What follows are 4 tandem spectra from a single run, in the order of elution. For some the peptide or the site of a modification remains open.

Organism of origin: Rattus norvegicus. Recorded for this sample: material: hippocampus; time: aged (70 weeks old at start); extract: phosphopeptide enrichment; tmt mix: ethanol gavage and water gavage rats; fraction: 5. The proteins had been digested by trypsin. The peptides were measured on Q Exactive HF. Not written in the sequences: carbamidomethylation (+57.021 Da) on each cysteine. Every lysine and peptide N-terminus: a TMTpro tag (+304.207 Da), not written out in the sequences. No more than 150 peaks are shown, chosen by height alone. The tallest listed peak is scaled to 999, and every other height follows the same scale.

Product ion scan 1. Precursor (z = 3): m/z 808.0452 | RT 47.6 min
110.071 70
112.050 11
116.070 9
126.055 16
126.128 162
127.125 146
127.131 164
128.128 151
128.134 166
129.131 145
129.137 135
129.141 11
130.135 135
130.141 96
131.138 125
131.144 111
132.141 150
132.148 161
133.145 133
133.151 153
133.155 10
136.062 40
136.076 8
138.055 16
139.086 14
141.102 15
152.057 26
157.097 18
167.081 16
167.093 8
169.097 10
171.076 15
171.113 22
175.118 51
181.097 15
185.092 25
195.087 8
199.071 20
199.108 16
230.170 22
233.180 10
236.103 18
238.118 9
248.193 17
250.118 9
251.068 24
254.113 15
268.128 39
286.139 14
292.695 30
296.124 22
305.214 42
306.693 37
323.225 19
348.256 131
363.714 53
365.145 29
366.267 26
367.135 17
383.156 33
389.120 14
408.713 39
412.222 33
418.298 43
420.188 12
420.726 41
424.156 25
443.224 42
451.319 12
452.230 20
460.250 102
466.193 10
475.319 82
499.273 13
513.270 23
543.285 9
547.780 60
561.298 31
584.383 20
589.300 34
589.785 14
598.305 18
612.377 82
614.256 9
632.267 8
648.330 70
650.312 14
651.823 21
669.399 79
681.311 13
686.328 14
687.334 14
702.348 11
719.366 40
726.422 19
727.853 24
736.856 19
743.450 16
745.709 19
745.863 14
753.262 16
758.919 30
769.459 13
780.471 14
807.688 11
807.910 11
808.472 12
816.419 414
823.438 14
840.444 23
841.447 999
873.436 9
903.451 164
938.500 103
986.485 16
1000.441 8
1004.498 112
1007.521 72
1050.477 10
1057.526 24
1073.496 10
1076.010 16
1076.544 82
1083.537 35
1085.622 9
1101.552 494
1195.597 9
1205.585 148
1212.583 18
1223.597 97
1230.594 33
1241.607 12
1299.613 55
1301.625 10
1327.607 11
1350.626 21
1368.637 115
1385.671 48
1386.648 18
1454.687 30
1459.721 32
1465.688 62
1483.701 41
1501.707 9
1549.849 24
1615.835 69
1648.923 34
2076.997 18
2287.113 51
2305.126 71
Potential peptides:
1) IGHGGDPSS(ph)EPTSPASTPSTR [very strong]
PTMs: phosphorylation on S9
Matched intensity: 75%
Source protein: Tripartite motif-containing protein 46 (Trim46, A0A0G2JXN2)
Peaks accounted for:
y1+: 175.118
y4+: 460.250
y5+: 561.298
y6+: 648.330
y7+: 719.366
y8+: 816.419
y8++: 408.713
y9+: 903.451
y9++: 452.230
y10+: 1004.498
y11+: 1101.552
y12+: 1230.594
b1+: 418.298
b2+: 475.319
b3+: 612.377
b3++: 306.693
b4+: 669.399
b5+: 726.422
b5++: 363.714
b6+: 841.447
b7+: 938.500
b8++: 513.270
y4-NH3+: 443.224
y5-H2O+: 543.285
y10-H2O+: 986.485
y11-H2O+: 1083.537
y12-H2O+: 1212.583
y13-H3PO4+: 1299.613
y13-H3PO4++: 650.312
y14-H3PO4+: 1386.648
y15-H3PO4+: 1483.701
b6-H2O+: 823.438
b6-H2O++: 412.222
b8-H2O+: 1007.521
b9-H3PO4++: 547.780
b10-H3PO4+: 1223.597
a3+: 584.383
internal-PA-CO: 141.102
internal-PS-CO: 157.097
internal-PS-H2O: 167.081
internal-GH-CO: 167.093
internal-PA: 169.097
internal-PT-CO: 171.113
internal-PT-H2O: 181.097
internal-PS: 185.092
internal-GH: 195.087
internal-PT: 199.108
internal-PTS-H2O: 268.128
internal-PTS: 286.139
internal-HGGD: 367.135
imm(H): 110.071
cleaved tag: 305.214
reporter ion: 126.128
reporter ion: 127.125
reporter ion: 127.131
reporter ion: 128.128
reporter ion: 128.134
reporter ion: 129.131
reporter ion: 129.137
reporter ion: 129.141
reporter ion: 130.135
reporter ion: 130.141
reporter ion: 131.138
reporter ion: 131.144
reporter ion: 132.141
reporter ion: 132.148
reporter ion: 133.145
reporter ion: 133.151
reporter ion: 133.155

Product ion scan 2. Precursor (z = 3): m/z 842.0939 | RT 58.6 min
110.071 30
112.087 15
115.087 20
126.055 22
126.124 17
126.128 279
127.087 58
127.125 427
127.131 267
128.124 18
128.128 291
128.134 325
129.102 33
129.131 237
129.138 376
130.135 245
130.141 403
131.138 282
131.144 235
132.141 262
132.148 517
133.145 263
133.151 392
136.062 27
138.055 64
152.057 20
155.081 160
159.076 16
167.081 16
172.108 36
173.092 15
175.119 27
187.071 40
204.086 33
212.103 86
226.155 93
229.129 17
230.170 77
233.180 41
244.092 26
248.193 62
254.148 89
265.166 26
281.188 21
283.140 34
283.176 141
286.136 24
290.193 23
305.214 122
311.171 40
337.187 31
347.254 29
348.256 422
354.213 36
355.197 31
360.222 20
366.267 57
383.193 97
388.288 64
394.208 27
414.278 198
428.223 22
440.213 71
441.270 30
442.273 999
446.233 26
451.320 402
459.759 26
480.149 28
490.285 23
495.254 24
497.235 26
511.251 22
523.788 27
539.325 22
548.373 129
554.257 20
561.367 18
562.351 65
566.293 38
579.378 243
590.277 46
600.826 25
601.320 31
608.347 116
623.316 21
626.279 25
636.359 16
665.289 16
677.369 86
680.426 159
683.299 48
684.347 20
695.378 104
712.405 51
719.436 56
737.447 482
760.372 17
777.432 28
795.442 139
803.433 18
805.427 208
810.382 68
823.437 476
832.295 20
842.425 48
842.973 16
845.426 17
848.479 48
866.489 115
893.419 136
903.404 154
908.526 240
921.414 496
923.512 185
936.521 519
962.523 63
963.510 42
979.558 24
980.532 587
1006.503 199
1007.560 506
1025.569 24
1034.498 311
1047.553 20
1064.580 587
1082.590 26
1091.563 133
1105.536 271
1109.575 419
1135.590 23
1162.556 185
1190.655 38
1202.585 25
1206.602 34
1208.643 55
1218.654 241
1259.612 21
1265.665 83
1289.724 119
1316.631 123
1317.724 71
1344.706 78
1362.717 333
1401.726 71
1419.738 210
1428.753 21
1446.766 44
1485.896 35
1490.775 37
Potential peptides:
1) HPS(ph)SQLAGPGVEGGEGTQK [moderate]
2) HPSS(ph)QLAGPGVEGGEGTQK [very weak]
Source protein: Proline-rich transmembrane protein 2 (Prrt2, D3ZFB6)
Peaks accounted for (first sequence):
y1+: 451.320
y2+: 579.378
y2++: 290.193
y3+: 680.426
y4+: 737.447
y5+: 866.489
y6+: 923.512
y7+: 980.532
y8+: 1109.575
y9+: 1208.643
y10+: 1265.665
y11+: 1362.717
y12+: 1419.738
y13+: 1490.775
b1+: 442.273
b2+: 539.325
b5+: 921.414
b6+: 1034.498
b7+: 1105.536
b8+: 1162.556
b9+: 1259.612
b10+: 1316.631
y2-H2O+: 561.367
y2-NH3+: 562.351
y4-H2O+: 719.436
y4-H2O++: 360.222
y5-H2O+: 848.479
y7-H2O+: 962.523
y7-NH3+: 963.510
y8-H2O+: 1091.563
y11-H2O+: 1344.706
y12-H2O+: 1401.726
b3-H3PO4+: 608.347
b4-H3PO4+: 695.378
b5-H3PO4+: 823.437
b5-H2O+: 903.404
b6-H3PO4+: 936.521
b7-H3PO4+: 1007.560
b8-H3PO4+: 1064.580
b10-H3PO4+: 1218.654
b11-H3PO4+: 1317.724
b12-H3PO4+: 1446.766
b15-H3PO4++: 845.426
a1+: 414.278
a5+: 893.419
a6+: 1006.503
internal-GP-CO: 127.087
internal-GP: 155.081
internal-GT: 159.076
internal-EG: 187.071
internal-GPG: 212.103
internal-EGG: 244.092
internal-PGV: 254.148
internal-AGPG: 283.140
internal-GPGV: 311.171
internal-PGVE: 383.193
internal-PGVEG: 440.213
internal-PS(ph)SQ: 480.149
internal-PGVEGG: 497.235
imm(H): 110.071
cleaved tag: 305.214
reporter ion: 126.124
reporter ion: 126.128
reporter ion: 127.125
reporter ion: 127.131
reporter ion: 128.124
reporter ion: 128.128
reporter ion: 128.134
reporter ion: 129.131
reporter ion: 129.138
reporter ion: 130.135
reporter ion: 130.141
reporter ion: 131.138
reporter ion: 131.144
reporter ion: 132.141
reporter ion: 132.148
reporter ion: 133.145
reporter ion: 133.151

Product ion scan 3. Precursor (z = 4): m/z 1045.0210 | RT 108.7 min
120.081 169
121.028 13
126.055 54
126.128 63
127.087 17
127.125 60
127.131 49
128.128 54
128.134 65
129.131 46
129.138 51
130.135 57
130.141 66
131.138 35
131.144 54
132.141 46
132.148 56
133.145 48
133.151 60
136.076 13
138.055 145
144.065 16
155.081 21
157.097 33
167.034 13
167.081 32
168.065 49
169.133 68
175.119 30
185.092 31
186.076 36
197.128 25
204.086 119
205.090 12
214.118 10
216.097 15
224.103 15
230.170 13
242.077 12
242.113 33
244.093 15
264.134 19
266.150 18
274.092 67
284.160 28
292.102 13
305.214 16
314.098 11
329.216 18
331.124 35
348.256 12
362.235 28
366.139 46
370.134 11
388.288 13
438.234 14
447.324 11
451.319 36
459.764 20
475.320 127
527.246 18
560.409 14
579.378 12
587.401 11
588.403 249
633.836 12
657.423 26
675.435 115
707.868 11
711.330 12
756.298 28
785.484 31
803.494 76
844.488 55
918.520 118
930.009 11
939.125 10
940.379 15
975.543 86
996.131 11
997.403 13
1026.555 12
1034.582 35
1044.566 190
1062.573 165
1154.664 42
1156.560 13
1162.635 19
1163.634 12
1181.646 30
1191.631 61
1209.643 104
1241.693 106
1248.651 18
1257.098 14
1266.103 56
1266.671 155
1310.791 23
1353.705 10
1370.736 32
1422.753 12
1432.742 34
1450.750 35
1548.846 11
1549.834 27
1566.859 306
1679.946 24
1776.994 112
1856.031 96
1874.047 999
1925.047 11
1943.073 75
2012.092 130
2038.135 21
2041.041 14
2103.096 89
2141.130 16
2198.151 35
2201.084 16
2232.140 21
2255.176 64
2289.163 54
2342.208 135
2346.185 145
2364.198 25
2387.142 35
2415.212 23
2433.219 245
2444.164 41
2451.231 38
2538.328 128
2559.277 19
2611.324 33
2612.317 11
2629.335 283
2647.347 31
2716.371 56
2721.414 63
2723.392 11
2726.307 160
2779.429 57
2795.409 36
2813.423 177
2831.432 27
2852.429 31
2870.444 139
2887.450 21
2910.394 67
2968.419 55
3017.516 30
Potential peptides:
1) GLLSQN(deam)GSFGPSPVSGGECS(ph)PPLPVESPGRPLSATLSR [strong]
PTMs: deamidation on N6 and phosphorylation on S20
Matched intensity: 73%
Source protein: MIA SH3 domain ER export factor 3 (Mia3, A0ABK0LMS4)
Peaks accounted for:
y1+: 175.119
y8+: 844.488
y11+: 1154.664
y12+: 1241.693
y13+: 1370.736
y15+: 1566.859
y16+: 1679.946
y17+: 1776.994
y18+: 1874.047
y19+: 2041.041
y20+: 2201.084
y22+: 2387.142
y23+: 2444.164
y24++: 1266.103
y29+: 2968.419
b1+: 362.235
b2+: 475.320
b3+: 588.403
b4+: 675.435
b5+: 803.494
b6+: 918.520
b7+: 975.543
b8+: 1062.573
b9+: 1209.643
b10+: 1266.671
b12+: 1450.750
y13-NH3+: 1353.705
y15-H2O+: 1548.846
y15-NH3+: 1549.834
y18-H2O+: 1856.031
y19-H3PO4+: 1943.073
y20-H3PO4+: 2103.096
y21-H3PO4+: 2232.140
y21-H2O++: 1156.560
y22-H3PO4+: 2289.163
y23-H3PO4+: 2346.185
y24-H3PO4+: 2433.219
y24-H2O++: 1257.098
y26-H3PO4+: 2629.335
y27-H3PO4+: 2716.371
y28-H3PO4+: 2813.423
y29-H3PO4+: 2870.444
y30-H3PO4+: 3017.516
b4-H2O+: 657.423
b5-H2O+: 785.484
b9-H2O+: 1191.631
b10-H2O+: 1248.651
b12-H2O+: 1432.742
a2+: 447.324
a3+: 560.409
a8+: 1034.582
a9+: 1181.646
a12+: 1422.753
internal-GP-CO: 127.087
internal-GP: 155.081
internal-PS-CO: 157.097
internal-PS-H2O: 167.081
internal-PV-CO: 169.133
internal-PS: 185.092
internal-PV: 197.128
internal-SQ: 216.097
internal-GPS-H2O: 224.103
internal-GPS: 242.113
internal-QN(deam): 244.093
internal-SPV-H2O: 266.150
internal-SPV: 284.160
internal-SQN(deam): 331.124
internal-PVSGGE: 527.246
imm(F): 120.081
cleaved tag: 305.214
reporter ion: 126.128
reporter ion: 127.125
reporter ion: 127.131
reporter ion: 128.128
reporter ion: 128.134
reporter ion: 129.131
reporter ion: 129.138
reporter ion: 130.135
reporter ion: 130.141
reporter ion: 131.138
reporter ion: 131.144
reporter ion: 132.141
reporter ion: 132.148
reporter ion: 133.145
reporter ion: 133.151

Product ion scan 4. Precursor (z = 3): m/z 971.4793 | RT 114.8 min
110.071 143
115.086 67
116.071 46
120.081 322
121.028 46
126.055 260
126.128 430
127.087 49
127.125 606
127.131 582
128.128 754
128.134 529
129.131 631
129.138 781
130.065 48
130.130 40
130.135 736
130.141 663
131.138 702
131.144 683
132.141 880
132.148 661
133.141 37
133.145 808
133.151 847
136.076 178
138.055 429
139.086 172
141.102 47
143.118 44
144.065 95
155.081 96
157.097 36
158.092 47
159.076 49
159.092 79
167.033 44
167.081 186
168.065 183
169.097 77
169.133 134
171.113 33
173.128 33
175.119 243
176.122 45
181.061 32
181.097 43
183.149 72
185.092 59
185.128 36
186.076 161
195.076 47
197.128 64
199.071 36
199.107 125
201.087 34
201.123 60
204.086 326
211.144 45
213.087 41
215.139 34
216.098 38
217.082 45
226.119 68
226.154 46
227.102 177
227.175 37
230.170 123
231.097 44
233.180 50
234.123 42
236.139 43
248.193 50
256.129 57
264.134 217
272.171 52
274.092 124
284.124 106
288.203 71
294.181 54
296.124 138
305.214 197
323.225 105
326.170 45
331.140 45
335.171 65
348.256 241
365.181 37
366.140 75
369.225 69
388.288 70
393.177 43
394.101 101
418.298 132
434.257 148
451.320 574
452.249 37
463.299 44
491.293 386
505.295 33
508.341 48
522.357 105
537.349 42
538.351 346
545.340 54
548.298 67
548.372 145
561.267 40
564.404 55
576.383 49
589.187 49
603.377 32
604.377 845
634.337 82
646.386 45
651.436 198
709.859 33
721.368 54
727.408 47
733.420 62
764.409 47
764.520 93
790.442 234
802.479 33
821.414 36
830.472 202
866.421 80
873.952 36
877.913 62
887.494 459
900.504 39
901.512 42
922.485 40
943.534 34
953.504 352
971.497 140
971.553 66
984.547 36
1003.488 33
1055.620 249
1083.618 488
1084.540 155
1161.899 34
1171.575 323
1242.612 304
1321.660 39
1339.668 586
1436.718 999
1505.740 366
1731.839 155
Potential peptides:
1) WLPEGPVPQ(deam)S(ph)PPASMYGSTGSLIR [strong]
PTMs: deamidation on Q9 and phosphorylation on S10
Matched intensity: 71%
Peaks accounted for:
y1+: 175.119
y2+: 288.203
y5+: 545.340
y6+: 646.386
y7+: 733.420
y8+: 790.442
y9+: 953.504
y10+: 1084.540
y11+: 1171.575
y12+: 1242.612
y13+: 1339.668
y14+: 1436.718
b1+: 491.293
b2+: 604.377
b4+: 830.472
b5+: 887.494
b6+: 984.547
b7+: 1083.618
y1-NH3+: 158.092
y13-H2O+: 1321.660
y14-H2O++: 709.859
y15-H3PO4+: 1505.740
y17-H3PO4+: 1731.839
y17-H3PO4++: 866.421
a1+: 463.299
a2+: 576.383
a4+: 802.479
a7+: 1055.620
internal-GP-CO: 127.087
internal-PA-CO: 141.102
internal-GP: 155.081
internal-AS: 159.076
internal-PA: 169.097
internal-PV-CO: 169.133
internal-SL-CO: 173.128
internal-LP-CO: 183.149
internal-PV: 197.128
internal-PE-CO: 199.107
internal-SL: 201.123
internal-LP: 211.144
internal-PE: 227.102
internal-LI: 227.175
internal-PAS: 256.129
internal-PEG: 284.124
internal-PVP: 294.181
internal-VPQ(deam): 326.170
internal-PQ(deam)S(ph): 394.101
imm(Y): 136.076
imm(W): 159.092
cleaved tag: 305.214
reporter ion: 126.128
reporter ion: 127.125
reporter ion: 127.131
reporter ion: 128.128
reporter ion: 128.134
reporter ion: 129.131
reporter ion: 129.138
reporter ion: 130.130
reporter ion: 130.135
reporter ion: 130.141
reporter ion: 131.138
reporter ion: 131.144
reporter ion: 132.141
reporter ion: 132.148
reporter ion: 133.141
reporter ion: 133.145
reporter ion: 133.151
y1+ isotope: 176.122